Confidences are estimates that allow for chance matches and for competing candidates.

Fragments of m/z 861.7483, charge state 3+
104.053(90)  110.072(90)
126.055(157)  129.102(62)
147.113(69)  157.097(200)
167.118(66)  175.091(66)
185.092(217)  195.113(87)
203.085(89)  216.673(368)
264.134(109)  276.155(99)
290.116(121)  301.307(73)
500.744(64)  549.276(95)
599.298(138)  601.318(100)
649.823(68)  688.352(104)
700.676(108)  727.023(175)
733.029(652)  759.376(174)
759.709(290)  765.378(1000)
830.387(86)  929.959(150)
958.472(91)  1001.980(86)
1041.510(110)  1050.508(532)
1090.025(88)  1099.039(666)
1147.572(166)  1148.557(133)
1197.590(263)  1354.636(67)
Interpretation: MASPPPSGPPSAAHTPFHQSPVEEK
Est. probability: 99%
Chemical formula: C114H171N31O36S
Mass error: +0.3 ppm
Matched intensity: 65%
Bonds covered: 14 of 24
Organism: Mus musculus
Observed mass: 2582.223 Da
Peak annotations: 104.053 = Imm-M | 110.072 = Imm-H | 129.102 = y1-H2O | 147.113 = y1 | 157.097 = int(SP-CO) | 167.118 = int(PP-CO) | 175.091 = a2 | 185.092 = int(SP) | 195.113 = int(PP) | 203.085 = b2 | 276.155 = y2 | 290.116 = b3 | 599.298 = y10++ | 601.318 = y5 | 649.823 = y11++ | 688.352 = y6 | 765.378 = y22+++ | 929.959 = y17++ | 958.472 = y18++ | 1001.980 = y19++ | 1041.510 = y20-H2O++ | 1050.508 = y20++ | 1090.025 = b22++ | 1099.039 = y21++ | 1147.572 = y22++ | 1197.590 = y10

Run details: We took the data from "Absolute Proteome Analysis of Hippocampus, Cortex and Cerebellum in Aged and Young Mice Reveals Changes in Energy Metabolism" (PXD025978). Sample from Mus musculus. Conditions of this sample: strain: C57BL/10J; extract: SDS lysate, MED FASP LysC and trypsin digest. Protease: trypsin. Instrument used: Q Exactive HF. Fragmentation used: HCD.